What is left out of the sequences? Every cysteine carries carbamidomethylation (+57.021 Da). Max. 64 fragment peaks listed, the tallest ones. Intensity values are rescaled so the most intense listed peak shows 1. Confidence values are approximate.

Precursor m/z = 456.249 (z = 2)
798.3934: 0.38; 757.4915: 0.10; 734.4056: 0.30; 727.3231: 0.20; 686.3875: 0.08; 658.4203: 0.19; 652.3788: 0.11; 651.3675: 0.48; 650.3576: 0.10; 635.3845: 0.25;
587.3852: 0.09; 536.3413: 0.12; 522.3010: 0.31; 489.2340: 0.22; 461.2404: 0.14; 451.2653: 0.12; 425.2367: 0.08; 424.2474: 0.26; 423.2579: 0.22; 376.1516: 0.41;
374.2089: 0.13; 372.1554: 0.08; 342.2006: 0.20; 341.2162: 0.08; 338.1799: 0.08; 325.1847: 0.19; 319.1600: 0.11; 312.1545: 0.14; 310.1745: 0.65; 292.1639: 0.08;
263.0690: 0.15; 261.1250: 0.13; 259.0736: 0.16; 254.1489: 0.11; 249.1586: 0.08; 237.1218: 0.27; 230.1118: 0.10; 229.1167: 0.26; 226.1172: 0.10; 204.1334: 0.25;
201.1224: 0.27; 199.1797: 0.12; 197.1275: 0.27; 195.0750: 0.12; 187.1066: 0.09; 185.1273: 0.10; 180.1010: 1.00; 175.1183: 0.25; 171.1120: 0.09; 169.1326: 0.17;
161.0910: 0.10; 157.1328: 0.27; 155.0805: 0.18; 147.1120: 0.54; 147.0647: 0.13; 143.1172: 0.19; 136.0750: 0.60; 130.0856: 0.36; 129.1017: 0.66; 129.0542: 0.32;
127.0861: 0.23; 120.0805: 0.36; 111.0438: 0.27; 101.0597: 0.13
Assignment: LM(+15.99)DIIYK (prob. 99%)
Modifications: oxidation on M2; Chemical formula: C42H70N8O12S; Theoretical neutral mass: 910.4834 Da; Share of listed intensity explained: 41%; Bond coverage: 5 of 6; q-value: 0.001; Neutral mass: 910.483 Da
Labelled peaks:
m/z 129.1017: y1-H2O
m/z 310.1745: y2
m/z 136.0750: Imm-Y
m/z 147.1120: y1
m/z 651.3675: y5
m/z 376.1516: b3
m/z 130.0856: y1-NH3
m/z 734.4056: y6-CH4SO
m/z 197.1275: b2-CH4SO
m/z 424.2474: parent-CH4SO²⁺
m/z 423.2579: y3
m/z 489.2340: b4
m/z 342.2006: internal-DII
m/z 461.2404: a4
m/z 312.1545: b3-CH4SO
m/z 261.1250: b2
m/z 536.3413: y4
m/z 292.1639: y2-H2O
m/z 425.2367: b4-CH4SO

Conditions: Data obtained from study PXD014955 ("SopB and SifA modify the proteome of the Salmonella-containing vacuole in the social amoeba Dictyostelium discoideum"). The study covers Dictyostelium discoideum and Salmonella enterica subsp. enterica serovar Typhimurium str. 14028S. Experimental condition: fraction: gel slice 4. Proteins were cut into peptides with trypsin. Tandem mass spectra were obtained on Q Exactive by means of HCD fragmentation.